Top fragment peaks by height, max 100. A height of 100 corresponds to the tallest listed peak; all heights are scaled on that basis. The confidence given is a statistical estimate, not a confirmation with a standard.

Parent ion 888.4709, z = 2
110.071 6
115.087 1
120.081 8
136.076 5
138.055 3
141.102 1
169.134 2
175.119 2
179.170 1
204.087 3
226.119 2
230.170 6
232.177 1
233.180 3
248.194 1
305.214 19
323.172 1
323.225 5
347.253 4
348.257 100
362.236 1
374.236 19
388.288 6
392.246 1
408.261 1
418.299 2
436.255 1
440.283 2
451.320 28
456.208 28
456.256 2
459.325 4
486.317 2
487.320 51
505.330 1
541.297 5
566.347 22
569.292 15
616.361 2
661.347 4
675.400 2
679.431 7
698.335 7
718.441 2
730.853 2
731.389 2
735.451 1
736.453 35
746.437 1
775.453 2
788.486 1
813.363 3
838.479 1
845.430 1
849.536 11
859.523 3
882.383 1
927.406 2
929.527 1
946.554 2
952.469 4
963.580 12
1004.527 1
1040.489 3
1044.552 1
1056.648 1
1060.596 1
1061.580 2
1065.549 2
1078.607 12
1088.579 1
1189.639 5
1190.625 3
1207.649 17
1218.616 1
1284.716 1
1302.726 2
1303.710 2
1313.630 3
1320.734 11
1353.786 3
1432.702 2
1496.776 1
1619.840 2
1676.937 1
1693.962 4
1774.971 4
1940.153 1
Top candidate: (+304.21)-C(+47.98)LEDNLGIDK(+304.21)
ID confidence: 90%
Modified residues: a TMTpro tag on the N-terminus, trioxidation on C1 and a TMTpro tag on K10; Chemical formula: C62[13C]14H128N14[15N]4O27S; Error: +0.2 ppm; Intensity explained: 45%; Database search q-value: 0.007; Residues whose order the peaks leave open: none
Identified fragments:
305.214: intact tag
451.320: y1
456.208: b1
541.297: a2
566.347: y2
569.292: b2
679.431: y3
698.335: b3
718.441: y4-H2O
736.453: y4
813.363: b4
849.536: y5
927.406: b5
946.554: y6-NH3
963.580: y6
1040.489: b6
1060.596: y7-H2O
1061.580: y7-NH3
1078.607: y7
1189.639: y8-H2O
1190.625: y8-NH3
1207.649: y8
1302.726: y9-H2O
1303.710: y9-NH3
1320.734: y9

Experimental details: The sample material stems from Rattus norvegicus. Conditions of this sample: material: hippocampus; time: young adult (8 weeks old at start); tmt mix: ethanol gavage and water gavage rats; fraction: 16. Proteins were subjected to digestion with trypsin. The instrument in this experiment was Q Exactive HF.